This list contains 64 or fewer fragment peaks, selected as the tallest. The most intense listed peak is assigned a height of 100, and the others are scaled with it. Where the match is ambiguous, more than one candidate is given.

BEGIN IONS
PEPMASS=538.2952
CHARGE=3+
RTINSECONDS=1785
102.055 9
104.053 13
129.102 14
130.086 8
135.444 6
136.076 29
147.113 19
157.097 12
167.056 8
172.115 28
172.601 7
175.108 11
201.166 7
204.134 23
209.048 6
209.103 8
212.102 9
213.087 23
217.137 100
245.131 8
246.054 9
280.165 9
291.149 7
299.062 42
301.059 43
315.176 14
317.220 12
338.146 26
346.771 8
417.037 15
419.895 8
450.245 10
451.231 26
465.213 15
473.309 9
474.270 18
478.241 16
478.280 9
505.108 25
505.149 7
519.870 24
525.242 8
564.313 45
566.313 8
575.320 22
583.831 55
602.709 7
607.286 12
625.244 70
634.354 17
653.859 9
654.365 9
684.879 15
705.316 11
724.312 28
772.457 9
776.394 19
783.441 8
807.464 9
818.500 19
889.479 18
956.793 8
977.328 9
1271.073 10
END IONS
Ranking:
- MLTTPNHTSLSILGK	99%
Chemical formula: C70H121N19O22S; Calculated monoisotopic mass: 1611.8654 Da; Precursor error: -1.0 ppm; Backbone bonds with an ion: 8 of 14; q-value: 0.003; Source protein: Metastasis-associated protein MTA3 (MTA3, Q9BTC8); Position in protein: 562-576
Fragment matches:
- y1 +K, 147.113
- y2 +G, 204.134
- y3 +L, 317.220
- y8, 818.500
- y9²⁺ +H, 478.280
- y11²⁺ +PN, 583.831
- y12²⁺ +T, 634.354
- y13²⁺ +T, 684.879
- b2 +ML, 245.131
- y1-H2O, 129.102
- y1-NH3, 130.086
- y11-NH3²⁺, 575.320
- a2, 217.137
- M immonium, 104.053

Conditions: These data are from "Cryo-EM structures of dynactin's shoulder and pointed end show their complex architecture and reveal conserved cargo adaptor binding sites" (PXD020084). The sample is from Homo sapiens. Sample details: run type: fraction series; material: purified dynactin complex from brain; treatment: BS3 crosslinking; dose: 1.5 mM BS3; time: 2 hours crosslinking at 4 °C; extract: strong cation exchange crosslink enrichment; fraction: SCX fractions 16-17. The digesting enzyme was trypsin. The instrument in this experiment was Orbitrap Fusion Lumos.